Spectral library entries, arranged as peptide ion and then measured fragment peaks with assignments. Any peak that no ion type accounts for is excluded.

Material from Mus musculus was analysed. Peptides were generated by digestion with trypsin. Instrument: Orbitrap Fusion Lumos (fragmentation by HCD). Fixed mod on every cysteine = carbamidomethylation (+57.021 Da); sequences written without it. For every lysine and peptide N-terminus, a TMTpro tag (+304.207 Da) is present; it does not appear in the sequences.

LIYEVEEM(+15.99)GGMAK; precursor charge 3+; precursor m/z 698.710
1. 102.055;1092 "imm. E"
2. 104.053;244 "imm. M"
3. 136.076;987 "imm. Y"
4. 201.123;288 "int(EV-CO)"
5. 205.064;884 "int(M(+15.99)G)"
6. 229.118;944 "int(EV)"
7. 241.082;494 "int(EE-H2O)"
8. 259.074;467 "int(EM(+15.99)-H2O)"
9. 259.092;862 "int(EE)"
10. 262.085;588 "int(M(+15.99)GG)"
11. 277.085;489 "int(EM(+15.99))"
12. 293.113;726 "int(YE)"
13. 305.214;796 "whole tag"
14. 358.162;400 "int(EVE)"
15. 388.118;1127 "int(EEM(+15.99)-H2O)"
16. 390.303;537 "a1"
17. 406.127;436 "int(EEM(+15.99))"
18. 418.299;2573 "b1"
19. 451.320;5634 "y1"
20. 522.357;6420 "y2"
21. 531.383;4628 "b2"
22. 653.398;1710 "y3"
23. 677.377;396 "precursor-CH4SO+++"
24. 694.446;3069 "b3"
25. 710.420;1720 "y4"
26. 767.441;3093 "y5"
27. 795.495;476 "a4"
28. 823.489;9999 "b4"
29. 850.477;712 "y6-CH4SO"
30. 894.563;347 "a5"
31. 904.544;359 "b5-H2O"
32. 914.474;345 "y6"
33. 922.558;4021 "b5"
34. 979.523;433 "y7-CH4SO"
35. 1051.600;2541 "b6"
36. 1108.559;259 "y8-CH4SO"
37. 1180.642;1378 "b7"
How sure: 99%

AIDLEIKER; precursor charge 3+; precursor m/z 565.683
1. 102.055;673 "imm. E"
2. 175.119;6487 "y1"
3. 305.215;1841 "whole tag"
4. 348.257;809 "a1"
5. 376.252;3158 "b1"
6. 425.278;2772 "y4++"
7. 489.336;1423 "b2"
8. 546.342;9434 "y6++"
9. 604.364;9999 "b3"
10. 696.436;1164 "b7++"
11. 717.448;2084 "b4"
12. 719.438;1373 "y3-NH3"
13. 736.463;672 "y3"
14. 846.492;3172 "b5"
15. 849.552;1131 "y4"
16. 959.575;755 "b6"
17. 978.596;852 "y5"
18. 1091.678;840 "y6"
19. 1206.701;1708 "y7"
20. 1319.788;1000 "y8"
21. 1320.791;1099 "y8 iso1"
How sure: 99%

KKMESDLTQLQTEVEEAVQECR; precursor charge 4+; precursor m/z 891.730
1. 175.119;3591 "y1"
2. 305.216;2136 "whole tag"
3. 335.152;2018 "y2"
4. 544.660;2780 "b6+++"
5. 544.994;4688 "b6+++ iso1"
6. 592.254;2848 "y4"
7. 658.721;6976 "b9+++"
8. 659.057;9999 "b9+++ iso1"
9. 691.325;3169 "y5"
10. 696.417;4208 "b10+++"
11. 696.754;7063 "b10+++ iso1"
12. 739.328;4246 "y12++"
13. 762.355;2874 "y6"
14. 816.482;5206 "b6++"
15. 923.541;2061 "b8++"
16. 987.575;3023 "b9++"
17. 1020.446;3793 "y8"
18. 1021.440;3901 "y8 iso1"
19. 1044.128;1910 "b10++"
20. 1119.516;4306 "y9"
21. 1248.547;3169 "y10"
22. 1349.599;2519 "y11"
How sure: 99%

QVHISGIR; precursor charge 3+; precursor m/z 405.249
1. 110.071;9999 "imm. H"
2. 112.087;236 "imm. R-NH3"
3. 143.118;475 "int(GI-CO)"
4. 158.093;981 "y1-NH3"
5. 171.113;214 "int(GI)"
6. 175.119;2607 "y1"
7. 209.140;293 "int(VH-CO)"
8. 223.156;1175 "int(HI-CO)"
9. 237.135;517 "int(VH)"
10. 240.134;441 "int(ISG-H2O)"
11. 251.150;675 "int(HI)"
12. 258.145;728 "int(ISG)"
13. 271.177;510 "y2-NH3"
14. 305.215;9042 "whole tag"
15. 328.199;565 "y3-NH3"
16. 335.204;1077 "b3++"
17. 341.703;714 "y6++"
18. 345.225;701 "y3"
19. 350.220;231 "int(VHI)"
20. 395.203;238 "int(HISG)"
21. 414.246;284 "y4-H2O"
22. 415.230;1030 "y4-NH3"
23. 432.257;5805 "y4"
24. 433.274;9569 "b1"
25. 463.774;200 "b6++"
26. 504.347;1766 "a2"
27. 527.332;442 "y5-H2O"
28. 528.313;373 "y5-NH3"
29. 532.342;5839 "b2"
30. 545.341;5234 "y5"
31. 641.406;248 "a3"
32. 664.389;170 "y6-H2O"
33. 665.375;277 "y6-NH3"
34. 669.401;413 "b3"
35. 682.401;2314 "y6"
36. 781.469;1335 "y7"
How sure: 99%

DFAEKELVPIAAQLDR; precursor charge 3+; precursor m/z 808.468
1. 158.093;318 "y1-NH3"
2. 175.119;3730 "y1"
3. 183.149;497 "int(PI-CO)"
4. 211.144;403 "int(PI)"
5. 273.120;407 "y2-NH3"
6. 282.182;527 "int(PIA)"
7. 290.146;404 "y2"
8. 305.215;1116 "whole tag"
9. 403.230;412 "y3"
10. 420.242;2021 "b1"
11. 481.279;374 "int(PIAAQ)"
12. 531.289;334 "y4"
13. 567.310;437 "b2"
14. 600.349;573 "b5++"
15. 602.328;605 "y5"
16. 638.349;717 "b3"
17. 664.872;2879 "b6++"
18. 673.364;1160 "y6"
19. 721.414;4618 "b7++"
20. 767.388;908 "b4"
21. 770.948;5858 "b8++"
22. 802.461;448 "precursor-H2O+++"
23. 829.004;620 "y12++"
24. 883.500;9999 "y8"
25. 893.525;325 "y13++"
26. 911.541;323 "b11++"
27. 982.568;2091 "y9"
28. 1002.576;2168 "y15++"
29. 1095.652;1707 "y10"
30. 1224.693;1238 "y11"
How sure: 99%